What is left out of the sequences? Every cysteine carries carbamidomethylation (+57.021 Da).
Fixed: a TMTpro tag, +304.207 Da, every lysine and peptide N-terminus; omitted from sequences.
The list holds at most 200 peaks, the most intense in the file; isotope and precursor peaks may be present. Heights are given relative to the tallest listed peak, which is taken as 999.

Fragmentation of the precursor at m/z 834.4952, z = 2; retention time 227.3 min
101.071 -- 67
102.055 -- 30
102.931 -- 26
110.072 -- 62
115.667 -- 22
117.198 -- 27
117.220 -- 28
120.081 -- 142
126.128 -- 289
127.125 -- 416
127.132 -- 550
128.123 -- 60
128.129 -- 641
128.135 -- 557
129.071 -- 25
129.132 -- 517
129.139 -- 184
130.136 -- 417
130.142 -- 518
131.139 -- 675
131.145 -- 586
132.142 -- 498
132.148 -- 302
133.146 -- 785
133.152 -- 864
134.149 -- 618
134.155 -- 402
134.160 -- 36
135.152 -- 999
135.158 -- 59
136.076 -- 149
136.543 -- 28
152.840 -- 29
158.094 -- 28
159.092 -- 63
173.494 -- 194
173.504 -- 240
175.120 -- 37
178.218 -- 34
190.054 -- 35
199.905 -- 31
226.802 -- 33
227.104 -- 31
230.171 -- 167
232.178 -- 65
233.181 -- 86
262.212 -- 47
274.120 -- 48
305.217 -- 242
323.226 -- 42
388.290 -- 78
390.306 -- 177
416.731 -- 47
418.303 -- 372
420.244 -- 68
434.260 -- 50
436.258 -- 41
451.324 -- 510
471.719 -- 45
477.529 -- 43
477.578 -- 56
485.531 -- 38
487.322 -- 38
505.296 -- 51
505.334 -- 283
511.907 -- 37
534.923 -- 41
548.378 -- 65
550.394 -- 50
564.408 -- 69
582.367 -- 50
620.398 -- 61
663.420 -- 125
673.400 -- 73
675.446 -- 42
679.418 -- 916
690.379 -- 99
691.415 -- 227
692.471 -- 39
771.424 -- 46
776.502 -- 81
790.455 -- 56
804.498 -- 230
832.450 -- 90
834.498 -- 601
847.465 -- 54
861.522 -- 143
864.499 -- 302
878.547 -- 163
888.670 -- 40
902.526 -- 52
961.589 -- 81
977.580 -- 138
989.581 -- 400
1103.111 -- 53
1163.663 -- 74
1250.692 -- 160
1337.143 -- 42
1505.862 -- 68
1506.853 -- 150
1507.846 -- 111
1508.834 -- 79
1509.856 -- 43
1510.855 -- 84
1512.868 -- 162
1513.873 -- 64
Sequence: ISWLGQPMK
P(correct): 99%
Lower-ranked matches: n/a
Theoretical neutral mass: 1666.9726 Da
Error: +2.0 ppm
Explained intensity: 80%
Cleavages seen: 8 of 8
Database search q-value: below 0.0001
Protein: DNA (cytosine-5)-methyltransferase 1 (Dnmt1, P13864)
Residues: 734-742
Organism: Mus musculus
Measured neutral mass: 1666.976 Da
Order not shown by the fragments: none
Matched peaks: Imm-Q at 101.071, reporter at 126.128, reporter at 127.125, reporter at 127.132, reporter at 128.123, reporter at 128.129, reporter at 128.135, reporter at 129.132, reporter at 129.139, reporter at 130.136, reporter at 130.142, reporter at 131.139, reporter at 131.145, reporter at 132.142, reporter at 132.148, reporter at 133.146, reporter at 133.152, reporter at 134.149, reporter at 134.155, reporter at 134.160, reporter at 135.152, reporter at 135.158, Imm-W at 159.092, internal-SW at 274.120, cleaved tag at 305.217, a1 at 390.306, b1 at 418.303, y1 at 451.324, b2-H2O at 487.322, b2 at 505.334, y2 at 582.367, a3 at 663.420, b3-H2O at 673.400, y3 at 679.418, b3 at 691.415, a4 at 776.502, y4-NH3 at 790.455, b4 at 804.498, precursor 2+ at 834.498, y5-NH3 at 847.465, b5 at 861.522, y5 at 864.499, a6 at 961.589, y6 at 977.580, b6 at 989.581, y7 at 1163.663, y8 at 1250.692

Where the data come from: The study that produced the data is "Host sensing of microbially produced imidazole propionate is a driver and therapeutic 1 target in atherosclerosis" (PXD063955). Sample: Mus musculus. The digest was prepared with trypsin. The mass spectrometer used was Orbitrap Fusion, with HCD as the fragmentation method.